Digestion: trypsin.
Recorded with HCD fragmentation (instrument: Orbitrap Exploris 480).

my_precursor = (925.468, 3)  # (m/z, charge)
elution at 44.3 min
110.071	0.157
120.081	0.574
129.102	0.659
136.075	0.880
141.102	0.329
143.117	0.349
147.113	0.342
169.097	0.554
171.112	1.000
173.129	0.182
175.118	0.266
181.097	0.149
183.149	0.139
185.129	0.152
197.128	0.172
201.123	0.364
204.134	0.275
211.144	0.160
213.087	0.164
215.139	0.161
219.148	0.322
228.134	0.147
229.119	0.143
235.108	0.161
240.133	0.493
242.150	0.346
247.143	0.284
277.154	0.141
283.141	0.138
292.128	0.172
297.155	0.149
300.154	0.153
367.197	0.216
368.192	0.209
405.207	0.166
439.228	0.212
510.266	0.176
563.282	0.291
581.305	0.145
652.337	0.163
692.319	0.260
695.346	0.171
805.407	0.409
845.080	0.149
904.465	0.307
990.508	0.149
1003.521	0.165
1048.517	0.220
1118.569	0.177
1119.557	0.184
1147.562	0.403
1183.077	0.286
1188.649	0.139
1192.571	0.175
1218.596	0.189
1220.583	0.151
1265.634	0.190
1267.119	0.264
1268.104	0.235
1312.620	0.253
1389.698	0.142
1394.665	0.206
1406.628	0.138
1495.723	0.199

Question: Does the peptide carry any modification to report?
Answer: No modification to report.

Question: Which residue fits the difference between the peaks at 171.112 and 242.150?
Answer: For a gap of 71.038, the match is alanine (A), with residue mass 71.037.

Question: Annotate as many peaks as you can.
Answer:
  120.081 imm F
  129.102 y1-H2O
  143.117 a2
  147.113 y1
  171.112 b2
  240.133 internal AAP
  242.150 b3
  297.155 internal PAAG
  368.192 internal PAAGA
  405.207 y4
  439.228 internal PAAGAA
  563.282 y6
  692.319 y7
  805.407 y8
  845.080 y26+++
  904.465 y9
  1118.569 y11
  1147.562 y23++
  1183.077 y24++
  1218.596 y25++
  1265.634 y12
  1267.119 y26++
  1394.665 y13
  1495.723 y14

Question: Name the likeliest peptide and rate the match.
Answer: VAAPAAGAAAAAEEKTEFDVVLESAGSNK (confident)